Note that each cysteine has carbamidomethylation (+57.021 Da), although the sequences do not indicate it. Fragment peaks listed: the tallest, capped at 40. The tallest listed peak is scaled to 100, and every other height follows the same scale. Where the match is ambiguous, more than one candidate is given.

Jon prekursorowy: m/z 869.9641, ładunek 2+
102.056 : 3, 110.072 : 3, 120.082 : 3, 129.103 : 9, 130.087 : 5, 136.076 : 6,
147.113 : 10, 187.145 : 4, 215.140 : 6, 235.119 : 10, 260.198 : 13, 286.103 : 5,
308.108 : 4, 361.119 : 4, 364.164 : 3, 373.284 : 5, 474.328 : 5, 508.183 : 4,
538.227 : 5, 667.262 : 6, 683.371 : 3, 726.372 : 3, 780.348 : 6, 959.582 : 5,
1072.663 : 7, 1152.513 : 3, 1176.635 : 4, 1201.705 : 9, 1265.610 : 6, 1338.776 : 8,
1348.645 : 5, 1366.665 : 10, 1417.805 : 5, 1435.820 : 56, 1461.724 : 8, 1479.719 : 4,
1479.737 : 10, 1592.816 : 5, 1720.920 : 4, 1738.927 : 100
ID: SSEPHELKDEITLLK
How sure: confident
Other candidates: none
Monoisotopic mass: 1737.9149 Da
Error: -0.7 ppm
Explained intensity: 90%
From protein: CS domain-containing protein (Tb09.211.1690, Q38DY5)
Protein positions: 46-60
Protein's organism: Trypanosoma brucei
Neutral mass: 1737.914 Da
Peak annotations:
102.056: immonium E
110.072: immonium H
129.103: y(1)-H2O+
130.087: y(1)-NH3+
147.113: y(1)+
187.145: internal IT-CO
215.140: internal IT
235.119: internal PH
260.198: y(2)+
286.103: b(3)-H2O+
364.164: internal EPH
373.284: y(3)+
474.328: y(4)+
538.227: b(5)+
667.262: b(6)+
780.348: b(7)+
959.582: y(8)+
1072.663: y(9)+
1152.513: b(10)+
1201.705: y(10)+
1265.610: b(11)+
1338.776: y(11)+
1348.645: b(12)-H2O+
1366.665: b(12)+
1417.805: y(12)-H2O+
1435.820: y(12)+
1461.724: b(13)-H2O+
1479.737: b(13)+
1592.816: b(14)+
1738.927: precursor+

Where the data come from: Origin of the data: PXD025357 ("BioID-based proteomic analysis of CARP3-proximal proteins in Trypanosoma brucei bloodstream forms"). The sample was sourced from Trypanosoma brucei. Conditions of this sample: material: cells; time: bloodstream form. The protein sample was treated with trypsin for digestion. The spectra were recorded on Q Exactive. Fragment peaks have been charge-reduced to 1+ wherever their charge could be determined.